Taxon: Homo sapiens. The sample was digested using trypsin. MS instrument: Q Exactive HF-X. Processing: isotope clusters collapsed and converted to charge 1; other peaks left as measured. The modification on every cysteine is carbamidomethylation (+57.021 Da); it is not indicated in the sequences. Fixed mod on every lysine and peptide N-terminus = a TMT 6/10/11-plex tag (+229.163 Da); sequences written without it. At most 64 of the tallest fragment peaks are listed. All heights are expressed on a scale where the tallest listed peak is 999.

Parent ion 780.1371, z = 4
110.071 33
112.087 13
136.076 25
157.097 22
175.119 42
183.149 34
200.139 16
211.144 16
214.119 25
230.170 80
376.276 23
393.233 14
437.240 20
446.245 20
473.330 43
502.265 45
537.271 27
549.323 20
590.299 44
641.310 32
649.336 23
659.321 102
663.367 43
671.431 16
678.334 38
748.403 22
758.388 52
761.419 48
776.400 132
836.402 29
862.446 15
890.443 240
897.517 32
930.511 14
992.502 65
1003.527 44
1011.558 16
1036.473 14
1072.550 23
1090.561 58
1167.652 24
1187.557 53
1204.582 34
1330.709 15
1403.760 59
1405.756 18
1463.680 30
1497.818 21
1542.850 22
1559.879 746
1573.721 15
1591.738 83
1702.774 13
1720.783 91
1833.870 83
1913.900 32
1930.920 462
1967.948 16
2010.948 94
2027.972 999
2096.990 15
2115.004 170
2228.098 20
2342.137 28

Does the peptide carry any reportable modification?
No, none to report.

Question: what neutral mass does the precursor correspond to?
3116.519 Da, obtained as 4 × (m/z − 1.00728).

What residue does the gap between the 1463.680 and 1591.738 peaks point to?
Measured gap 128.058 versus residue mass 128.059: a match to glutamine (Q).

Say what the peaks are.
175.119 is y1+ +R, 836.402 is y7+, 992.502 is y8+ +R, 1204.582 is y10+ +PD, 1463.680 is y12+ +CV, 1591.738 is y13+ +Q, 1720.783 is y14+ +E, 1833.870 is y15+ +L, 1930.920 is y16+ +P, 2027.972 is y17+ +P, 2115.004 is y18+ +S, 2228.098 is y19+ +L, 2342.137 is y20+ +N, 446.245 is b2+ +SE, 590.299 is b4+ +GS, 776.400 is b6+ +SV, 890.443 is b7+ +N, 1003.527 is b8+ +L, 1090.561 is b9+ +S, 1187.557 is y10-NH3+, 1573.721 is y13-H2O+, 1702.774 is y14-H2O+, 1913.900 is y16-NH3+, 2010.948 is y17-NH3+, 2096.990 is y18-H2O+, 659.321 is b5-H2O+, 758.388 is b6-H2O+, 1072.550 is b9-H2O+, 748.403 is a6+, 862.446 is a7+, 183.149 is internal PL-CO, 211.144 is internal PL, 214.119 is internal VN, 437.240 is internal PPLE, 112.087 is immonium R-NH3, 136.076 is immonium Y, 230.170 is tag ion

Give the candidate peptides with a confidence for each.
SEGSSVNLSPPLEQCVPDRGQQYQGR (99%)

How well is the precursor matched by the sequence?
The deviation from the calculated m/z of 780.1360 is +1.4 ppm.

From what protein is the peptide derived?
Prothrombin (F2, P00734), residues 199 to 224.

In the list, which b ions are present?
b2, b4, b6, b7, b8 and b9.

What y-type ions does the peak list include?
y1, y7, y8, y10, y12, y13, y14, y15, y16, y17, y18, y19 and y20.